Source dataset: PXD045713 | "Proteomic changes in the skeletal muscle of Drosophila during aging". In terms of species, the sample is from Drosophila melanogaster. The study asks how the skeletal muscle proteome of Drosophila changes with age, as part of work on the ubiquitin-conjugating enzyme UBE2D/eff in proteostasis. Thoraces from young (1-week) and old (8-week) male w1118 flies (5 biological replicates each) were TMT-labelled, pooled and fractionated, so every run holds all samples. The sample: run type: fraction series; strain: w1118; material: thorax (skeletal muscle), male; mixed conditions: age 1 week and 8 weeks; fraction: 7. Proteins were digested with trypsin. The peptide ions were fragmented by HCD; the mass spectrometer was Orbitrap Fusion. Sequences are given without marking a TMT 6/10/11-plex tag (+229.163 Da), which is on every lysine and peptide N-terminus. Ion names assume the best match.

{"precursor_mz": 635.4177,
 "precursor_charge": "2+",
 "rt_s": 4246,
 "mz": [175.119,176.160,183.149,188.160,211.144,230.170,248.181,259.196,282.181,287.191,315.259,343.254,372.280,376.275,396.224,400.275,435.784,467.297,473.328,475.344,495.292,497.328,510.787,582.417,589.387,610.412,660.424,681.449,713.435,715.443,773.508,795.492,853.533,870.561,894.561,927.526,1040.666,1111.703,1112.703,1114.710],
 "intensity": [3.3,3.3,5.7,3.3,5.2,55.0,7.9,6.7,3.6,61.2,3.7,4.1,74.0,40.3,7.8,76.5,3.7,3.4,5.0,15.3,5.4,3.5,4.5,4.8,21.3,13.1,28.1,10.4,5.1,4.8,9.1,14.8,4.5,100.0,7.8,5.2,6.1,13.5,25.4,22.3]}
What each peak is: internal IP-CO 183.149 | internal IP 211.144 | intact tag 230.170 | a1 259.196 | internal PLA 282.181 | b1 287.191 | a2 372.280 | y1 376.275 | internal PLAN 396.224 | b2 400.275 | y6++ 435.784 | y2 475.344 | internal PLANV 495.292 | b3 497.328 | a4 582.417 | y3 589.387 | b4 610.412 | y4 660.424 | b5 681.449 | y5 773.508 | b6 795.492 | y6-NH3 853.533 | y6 870.561 | b7 894.561
Potential peptides:
1. GIPLANVK | 99%
PTMs: only the fixed ones; Theoretical neutral mass: 1268.8222 Da; Precursor mass error: -1.1 ppm; Explained intensity: 83%; Cleavages seen: 7 of 7; Precursor neutral mass: 1268.821 Da